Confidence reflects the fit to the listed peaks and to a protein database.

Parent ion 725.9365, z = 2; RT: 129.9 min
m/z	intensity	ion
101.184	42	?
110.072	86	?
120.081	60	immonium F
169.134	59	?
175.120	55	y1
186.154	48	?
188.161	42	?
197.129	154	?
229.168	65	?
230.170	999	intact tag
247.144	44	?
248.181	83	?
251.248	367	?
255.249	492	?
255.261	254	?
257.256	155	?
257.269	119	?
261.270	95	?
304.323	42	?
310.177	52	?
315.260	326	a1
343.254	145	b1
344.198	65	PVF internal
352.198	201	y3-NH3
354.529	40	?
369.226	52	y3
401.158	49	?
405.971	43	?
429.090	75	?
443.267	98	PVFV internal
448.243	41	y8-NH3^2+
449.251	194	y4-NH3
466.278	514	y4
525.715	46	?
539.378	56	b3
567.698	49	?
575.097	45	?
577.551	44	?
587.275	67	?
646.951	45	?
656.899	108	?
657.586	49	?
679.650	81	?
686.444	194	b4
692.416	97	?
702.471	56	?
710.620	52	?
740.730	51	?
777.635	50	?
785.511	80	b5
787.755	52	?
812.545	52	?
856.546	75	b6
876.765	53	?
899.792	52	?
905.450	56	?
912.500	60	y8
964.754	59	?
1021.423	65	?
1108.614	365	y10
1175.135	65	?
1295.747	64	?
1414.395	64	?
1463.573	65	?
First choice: (tmt)-LPVFVAEPPPR
Posterior probability: 0.99
Modifications: a TMT 6/10/11-plex tag on the N-terminus
Monoisotopic mass: 1449.8547 Da
Precursor mass error: +2.6 ppm
Intensity explained: 48%
Bonds covered: 8 of 10
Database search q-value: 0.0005

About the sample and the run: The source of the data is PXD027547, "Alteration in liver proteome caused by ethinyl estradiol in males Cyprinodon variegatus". Taxonomy: Cyprinodon variegatus. Experimental condition: run type: fraction series; material: liver; sex: male; TMT mix: 5 ethinyl estradiol 100 ng/L pools and 5 solvent control (DMSO) pools; time: 7 days exposure. The peptides come from proteins digested with trypsin. The instrument was LTQ Orbitrap Elite.